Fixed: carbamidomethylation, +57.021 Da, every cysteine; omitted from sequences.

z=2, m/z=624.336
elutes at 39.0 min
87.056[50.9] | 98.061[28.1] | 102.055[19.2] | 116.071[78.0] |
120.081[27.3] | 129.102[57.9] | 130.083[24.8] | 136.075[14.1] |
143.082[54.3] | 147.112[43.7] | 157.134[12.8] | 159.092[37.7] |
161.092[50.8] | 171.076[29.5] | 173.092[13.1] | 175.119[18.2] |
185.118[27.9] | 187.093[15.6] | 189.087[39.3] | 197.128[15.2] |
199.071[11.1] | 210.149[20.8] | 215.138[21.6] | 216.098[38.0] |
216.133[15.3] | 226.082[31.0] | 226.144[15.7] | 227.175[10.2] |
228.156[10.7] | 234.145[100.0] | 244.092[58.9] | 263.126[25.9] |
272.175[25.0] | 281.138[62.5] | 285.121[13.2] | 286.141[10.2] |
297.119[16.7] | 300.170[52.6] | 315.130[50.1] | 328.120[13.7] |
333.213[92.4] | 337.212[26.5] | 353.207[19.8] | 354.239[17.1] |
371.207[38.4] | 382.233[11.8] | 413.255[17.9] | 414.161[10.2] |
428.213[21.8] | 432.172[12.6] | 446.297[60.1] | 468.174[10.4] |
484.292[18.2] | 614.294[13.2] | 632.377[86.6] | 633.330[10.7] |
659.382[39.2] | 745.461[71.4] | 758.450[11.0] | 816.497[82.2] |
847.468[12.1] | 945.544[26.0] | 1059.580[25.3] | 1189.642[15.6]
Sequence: STNEALWIVSK
Est. probability: 0.99
Alternative assignments: nothing close
Modifications: none
Molecular formula: C56H90N14O18
Matched intensity: 54%
Backbone bonds with an ion: 9 of 10
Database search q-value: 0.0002
Precursor neutral mass: 1246.657 Da
Order not fixed by the main ion series: S1-T2
Peak assignments: Imm-N 87.056 | Imm-E 102.055 | y1-H2O 129.102 | y1 147.112 | Imm-W 159.092 | a2 161.092 | b2-H2O 171.076 | b2 189.087 | y2-H2O 216.133 | y2 234.145 | b3-H2O 285.121 | int NEA-H2O 297.119 | int NEA 315.130 | y3 333.213 | int ALW 371.207 | int LWI 413.255 | b4-H2O 414.161 | int NEAL 428.213 | b4 432.172 | y4 446.297 | int ALWI 484.292 | y5 632.377 | y6 745.461 | y7 816.497 | y8 945.544 | y9 1059.580

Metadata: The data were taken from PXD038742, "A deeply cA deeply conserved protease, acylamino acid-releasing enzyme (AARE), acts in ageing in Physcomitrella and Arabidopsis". Protease for the digest: trypsin. These spectra were measured on Q Exactive.